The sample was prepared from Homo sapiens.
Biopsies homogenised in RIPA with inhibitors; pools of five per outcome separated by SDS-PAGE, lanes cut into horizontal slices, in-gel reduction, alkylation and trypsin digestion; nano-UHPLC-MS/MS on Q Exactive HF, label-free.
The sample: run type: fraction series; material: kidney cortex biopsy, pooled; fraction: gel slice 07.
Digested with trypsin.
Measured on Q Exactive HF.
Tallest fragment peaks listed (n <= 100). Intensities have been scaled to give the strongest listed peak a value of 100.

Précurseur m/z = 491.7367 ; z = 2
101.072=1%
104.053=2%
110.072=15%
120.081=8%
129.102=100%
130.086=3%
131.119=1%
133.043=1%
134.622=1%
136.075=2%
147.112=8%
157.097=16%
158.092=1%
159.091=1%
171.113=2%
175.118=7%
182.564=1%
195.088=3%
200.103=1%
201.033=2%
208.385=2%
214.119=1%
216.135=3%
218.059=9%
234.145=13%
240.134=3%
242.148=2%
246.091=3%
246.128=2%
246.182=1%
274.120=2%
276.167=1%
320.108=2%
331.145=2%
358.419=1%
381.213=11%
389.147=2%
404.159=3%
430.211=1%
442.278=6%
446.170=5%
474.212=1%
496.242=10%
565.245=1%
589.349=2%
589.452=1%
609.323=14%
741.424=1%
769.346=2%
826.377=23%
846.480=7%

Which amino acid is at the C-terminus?
That is lysine (K).

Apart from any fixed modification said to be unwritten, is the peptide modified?
Yes, it has carbamidomethylation on C4.

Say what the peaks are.
y1 147.112; y2 234.145; y3 381.213; y4 496.242; y5 609.323; y7 826.377; b2 157.097; b3 214.119; y1-NH3 130.086; y2-H2O 216.135; a2 129.102; internal GC[Carbamidomethyl] 218.059; internal C[Carbamidomethyl]L-CO 246.128; internal C[Carbamidomethyl]L 274.120; internal GC[Carbamidomethyl]L 331.145; internal C[Carbamidomethyl]LD 389.147; internal VGC[Carbamidomethyl]L 430.211; internal GC[Carbamidomethyl]LD 446.170; imm(F) 120.081; imm(C(cam)) 133.043

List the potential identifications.
1. GVGC[Carbamidomethyl]LDFSK (99%)